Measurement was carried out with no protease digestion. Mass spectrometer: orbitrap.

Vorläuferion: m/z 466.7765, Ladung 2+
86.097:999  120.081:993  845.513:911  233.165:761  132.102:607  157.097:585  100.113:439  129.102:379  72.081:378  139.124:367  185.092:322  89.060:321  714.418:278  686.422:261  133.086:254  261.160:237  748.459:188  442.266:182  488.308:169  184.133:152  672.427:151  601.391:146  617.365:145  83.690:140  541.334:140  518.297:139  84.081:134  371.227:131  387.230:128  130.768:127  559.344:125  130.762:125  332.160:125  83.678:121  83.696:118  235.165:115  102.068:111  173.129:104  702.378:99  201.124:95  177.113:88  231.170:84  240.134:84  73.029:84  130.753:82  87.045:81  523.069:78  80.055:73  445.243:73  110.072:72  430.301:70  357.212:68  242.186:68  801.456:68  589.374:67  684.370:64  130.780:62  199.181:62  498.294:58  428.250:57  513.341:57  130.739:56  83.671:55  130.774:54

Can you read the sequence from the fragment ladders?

The precursor m/z of 466.7765 at charge 2+ translates to a neutral mass of 931.538 Da.

y ions read from the C-terminal end; the starting point is water plus a proton (19.018):
y1 132.102: +113.084 = L/I
y2 231.170: +99.068 = V
y4 488.308: +257.138 = tentatively E + K, or R + T, order unknown
y5 601.391: +113.083 = L/I
y6 748.459: +147.068 = F
y7 845.513: +97.054 = P
Mass difference, last y ion to MH+: 87.03 = S

b series from the N-terminal end, starting value H+ (1.007):
b2 185.092: +184.085 = tentatively P + S, order unknown
b3 332.160: +147.068 = F
b4 445.243: +113.083 = L/I
b6 702.378: +257.135 = tentatively A + W, or E + K, or R + T, order unknown
b7 801.456: +99.078 = V
From the last b ion to the whole peptide (MH+, less water): 113.08 = L/I

The steps fix SPFL[257.135]VL, where a mass stands for residues that they leave open. Each L may be isoleucine.

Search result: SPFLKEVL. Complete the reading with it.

- KE: calculated 257.138, observed 257.135
Whole peptide: calculated 931.538 Da, measured 931.538.

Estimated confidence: very high, 99%
Labelled peaks: Imm-V (72.081) | Imm-K-NH3 (84.081) | Imm-L/I (86.097) | Imm-F (120.081) | y1 (132.102) | a2 (157.097) | b2 (185.092) | y2 (231.170) | internal-FL-CO (233.165) | internal-LK (242.186) | internal-FL (261.160) | b3 (332.160) | internal-KEV (357.212) | internal-LKE (371.227) | b4 (445.243) | y4 (488.308) | internal-FLKE (518.297) | y5 (601.391) | b6-H2O (684.370) | b6 (702.378) | internal-PFLKEV (714.418) | y6 (748.459) | b7 (801.456) | y7 (845.513)